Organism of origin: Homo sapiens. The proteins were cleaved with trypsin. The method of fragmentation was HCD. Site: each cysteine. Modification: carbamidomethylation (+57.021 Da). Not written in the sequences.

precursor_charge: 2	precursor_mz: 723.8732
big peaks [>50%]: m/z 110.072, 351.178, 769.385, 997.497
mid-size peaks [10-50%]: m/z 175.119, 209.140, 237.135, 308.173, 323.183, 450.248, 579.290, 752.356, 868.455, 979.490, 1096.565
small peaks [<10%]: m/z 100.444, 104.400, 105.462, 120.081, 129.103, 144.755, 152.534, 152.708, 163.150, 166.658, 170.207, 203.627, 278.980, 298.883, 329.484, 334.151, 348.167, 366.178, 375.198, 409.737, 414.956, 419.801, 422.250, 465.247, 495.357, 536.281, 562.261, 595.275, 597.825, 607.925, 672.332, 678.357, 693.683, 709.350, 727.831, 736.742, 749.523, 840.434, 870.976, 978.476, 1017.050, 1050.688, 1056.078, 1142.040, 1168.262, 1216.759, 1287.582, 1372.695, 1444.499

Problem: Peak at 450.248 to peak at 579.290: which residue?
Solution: The gap is 129.042, which matches glutamate (E), residue mass 129.043.

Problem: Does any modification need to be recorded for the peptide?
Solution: Yes, it bears carbamylation on the N-terminus.

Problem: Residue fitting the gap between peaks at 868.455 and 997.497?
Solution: The gap equals 129.042 and corresponds to glutamate (E), which has a residue mass of 129.043.

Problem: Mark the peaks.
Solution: y1 +R 175.119, y3 +AE 375.198, y6 +PAE 672.332, y7 +P 769.385, y8 +V 868.455, y9 +E 997.497, y10 +V 1096.565, b3 +(+43.01)-GIH 351.178, b4 +V 450.248, b5 +E 579.290, b6 +V 678.357, y7-NH3 752.356, y9-H2O 979.490, a3 323.183, a4 422.250, internal-HV-CO 209.140, internal-HV 237.135, internal-HVE-H2O 348.167, internal-HVE 366.178, internal-HVEV 465.247, internal-PPAEAE 595.275, imm. H 110.072

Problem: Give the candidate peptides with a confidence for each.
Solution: (+43.01)-GIHVEVPPAEAER
Match confidence: secure
Other candidates: nothing close